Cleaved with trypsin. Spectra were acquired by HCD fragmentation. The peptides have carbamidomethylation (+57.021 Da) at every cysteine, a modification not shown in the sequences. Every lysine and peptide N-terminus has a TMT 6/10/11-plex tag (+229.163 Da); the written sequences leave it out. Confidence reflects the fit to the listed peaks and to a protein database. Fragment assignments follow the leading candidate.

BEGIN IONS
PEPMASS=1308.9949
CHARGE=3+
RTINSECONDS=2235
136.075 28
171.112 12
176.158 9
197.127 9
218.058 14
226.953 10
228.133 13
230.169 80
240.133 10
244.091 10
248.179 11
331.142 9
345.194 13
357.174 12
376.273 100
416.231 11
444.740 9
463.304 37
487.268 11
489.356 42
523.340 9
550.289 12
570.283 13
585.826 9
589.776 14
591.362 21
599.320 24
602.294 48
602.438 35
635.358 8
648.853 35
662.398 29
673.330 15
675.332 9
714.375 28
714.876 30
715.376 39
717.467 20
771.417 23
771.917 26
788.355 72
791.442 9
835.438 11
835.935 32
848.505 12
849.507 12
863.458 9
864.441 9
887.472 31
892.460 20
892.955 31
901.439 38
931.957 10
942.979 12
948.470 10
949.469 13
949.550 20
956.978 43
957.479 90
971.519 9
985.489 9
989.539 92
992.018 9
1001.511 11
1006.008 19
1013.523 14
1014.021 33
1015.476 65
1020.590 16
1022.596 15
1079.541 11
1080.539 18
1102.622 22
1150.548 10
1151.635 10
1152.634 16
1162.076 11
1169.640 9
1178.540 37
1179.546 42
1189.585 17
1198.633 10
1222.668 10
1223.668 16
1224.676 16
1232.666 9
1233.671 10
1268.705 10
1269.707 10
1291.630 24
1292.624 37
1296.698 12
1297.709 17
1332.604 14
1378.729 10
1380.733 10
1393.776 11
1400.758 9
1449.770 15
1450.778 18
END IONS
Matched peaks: 376.273 y1 +K; 463.304 y2 +S; 591.362 y3 +Q; 662.398 y4 +A; 791.442 y5 +E; 989.539 y7 +PT; 1102.622 y8 +L; 1378.729 y10 +FE; 1449.770 y11 +A; 887.472 b6; 1001.511 b7 +N; 599.320 b9 2+ +PV; 1296.698 b10 +V; 648.853 b10 2+; 714.375 b11 2+ +M; 835.438 b13 2+ +LE; 892.460 b14 2+ +N; 956.978 b15 2+ +E; 1013.523 b16 2+ +L; 948.470 b15-NH3 2+; 1268.705 a10; 228.133 internal GVA; 357.174 internal LEN; 136.075 immonium Y; 230.169 tag ion; 714.876 b11 2+ iso1; 715.376 b11 2+ iso2; 892.955 b14 2+ iso1; 957.479 b15 2+ iso1; 1014.021 b16 2+ iso1; 1269.707 a10 iso1; 1297.709 b10 iso1; 1450.778 y11 iso1
Putative peptide: SAIRDDNPVVMLENELMYGVAFELPTEAQSK (prob. 99%)
Modified residues: only the fixed ones; Explained intensity: 46%; Precursor neutral mass: 3923.963 Da; Residues whose order the peaks leave open: S1-D6, P8-V9, L12-E13, M17-V20, F22-E23, P25-T26
Another precursor seems to contribute: DAADADINYIGLDGNIGCLVNGAGLAMATMDIIK, 3+, precursor 1308.66. Ions: 416.231 b2; 487.268 b3; 489.356 y2; 602.294 b4; 602.438 y3; 673.330 b5; 717.467 y4; 788.355 b6; 848.505 y5; 901.439 b7; 949.550 y6; 1015.476 b8; 1020.590 y7; 1151.635 y8; 1178.540 b9; 1222.668 y9; 1291.630 b10